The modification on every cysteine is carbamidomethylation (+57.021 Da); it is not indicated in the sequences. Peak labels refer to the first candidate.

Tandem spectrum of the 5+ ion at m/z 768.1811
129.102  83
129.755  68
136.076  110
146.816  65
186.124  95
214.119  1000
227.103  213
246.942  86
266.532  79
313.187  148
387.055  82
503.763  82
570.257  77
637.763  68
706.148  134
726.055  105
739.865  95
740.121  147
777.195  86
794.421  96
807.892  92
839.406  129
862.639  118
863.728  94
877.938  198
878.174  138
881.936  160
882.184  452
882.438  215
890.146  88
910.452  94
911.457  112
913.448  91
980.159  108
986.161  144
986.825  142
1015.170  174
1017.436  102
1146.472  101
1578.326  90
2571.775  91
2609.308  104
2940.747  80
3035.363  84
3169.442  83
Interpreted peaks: 1017.436 [y9]; 1146.472 [y10]; 807.892 [y14^2]; 910.452 [y24^3]; 214.119 [b2]; 313.187 [b3]; 882.438 [b8]; 186.124 [a2]; 136.076 [imm(Y)]
Candidate: VNVPEQQSPETAAVCKNEKLLNKLESSSYNKSNM (0.60)
Measured neutral mass: 3835.869 Da

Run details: The proteins underwent Asp-N digestion. Acquisition details: instrument Orbitrap Exploris 480, fragmentation HCD.